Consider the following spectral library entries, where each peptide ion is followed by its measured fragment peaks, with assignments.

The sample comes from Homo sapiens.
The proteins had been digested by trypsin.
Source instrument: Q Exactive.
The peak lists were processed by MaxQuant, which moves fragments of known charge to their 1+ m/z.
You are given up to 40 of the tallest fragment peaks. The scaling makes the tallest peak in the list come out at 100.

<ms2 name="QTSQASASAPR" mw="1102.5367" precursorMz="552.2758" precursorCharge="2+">
<mz>140.070 184.107 185.091 198.086 202.118 212.102 213.086 216.097 225.041 230.112 239.093 240.094 255.143 272.171 281.123 299.133 300.060 317.145 328.951 343.210 410.173 427.190 428.177 430.240 453.513 499.214 501.277 534.265 570.297 588.308 593.156 624.922 625.020 659.343 770.383 787.404 856.224 874.431 975.479 1085.529</mz>
<intensity>5.1 5.4 3.8 3.4 2.8 5.8 2.8 4.7 3.8 6.5 12.7 4.5 10.1 6.6 3.6 3.1 2.8 4.8 2.6 5.2 2.9 3.4 10.6 12.3 3.0 6.3 16.2 11.5 3.1 65.5 3.4 3.5 3.2 60.7 3.4 15.7 3.4 47.3 5.4 100.0</intensity>
<ion>"" "" "" "SQ-H2O internal" "a2" "b2-H2O" "b2-NH3" "SQ internal" "" "b2" "" "" "y2-NH3" "y2" "" "b3-H2O" "" "b3" "" "y3" "" "b4-H2O" "b4-NH3" "y4" "" "b5-NH3" "y5" "" "y6-H2O" "y6" "" "" "" "y7" "y8-NH3" "y8" "" "y9" "y10" ""</ion>
</ms2>
Certainty: 0.99